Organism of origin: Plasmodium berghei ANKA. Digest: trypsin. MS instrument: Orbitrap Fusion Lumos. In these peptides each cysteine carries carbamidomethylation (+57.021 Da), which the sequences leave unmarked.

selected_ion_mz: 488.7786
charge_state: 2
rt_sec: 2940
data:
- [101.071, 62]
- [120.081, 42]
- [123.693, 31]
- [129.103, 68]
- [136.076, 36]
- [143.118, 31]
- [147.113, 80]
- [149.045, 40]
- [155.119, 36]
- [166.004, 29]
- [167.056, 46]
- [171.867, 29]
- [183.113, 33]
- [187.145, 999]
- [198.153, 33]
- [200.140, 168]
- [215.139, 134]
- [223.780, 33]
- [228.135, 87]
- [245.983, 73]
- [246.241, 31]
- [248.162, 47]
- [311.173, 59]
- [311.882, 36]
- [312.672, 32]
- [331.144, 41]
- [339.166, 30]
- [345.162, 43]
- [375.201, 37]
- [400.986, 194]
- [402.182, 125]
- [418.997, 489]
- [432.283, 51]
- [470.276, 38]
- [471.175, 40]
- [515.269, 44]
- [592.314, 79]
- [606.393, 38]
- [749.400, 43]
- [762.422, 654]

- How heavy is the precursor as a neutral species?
  Take the m/z, subtract 1.00728, multiply what remains by 2, and you get 975.543 Da.

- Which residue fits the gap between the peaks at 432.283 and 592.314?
  Difference 160.031, in line with cysteine (C) with carbamidomethylation (residue mass 160.031).

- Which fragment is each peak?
  y1+ +K at 147.113 | y2+ +T at 248.162 | y4+ +AI at 432.283 | y5+ +C at 592.314 | y7+ +GI at 762.422 | b2+ +TI at 215.139 | y1-H2O+ at 129.103 | a2+ at 187.145 | int. GIC at 331.144 | int. ICA at 345.162 | int. GICA at 402.182

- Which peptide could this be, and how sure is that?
  1) TIGICAITK, almost certain, 98%

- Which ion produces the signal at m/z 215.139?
  The ion at m/z 215.139 is b2+, corresponding to the first 2 residues (TI), charge 1+.

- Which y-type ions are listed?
  y1, y2, y4, y5 and y7.

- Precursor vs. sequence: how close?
  Against the calculated m/z of 488.7784, the error is +0.4 ppm.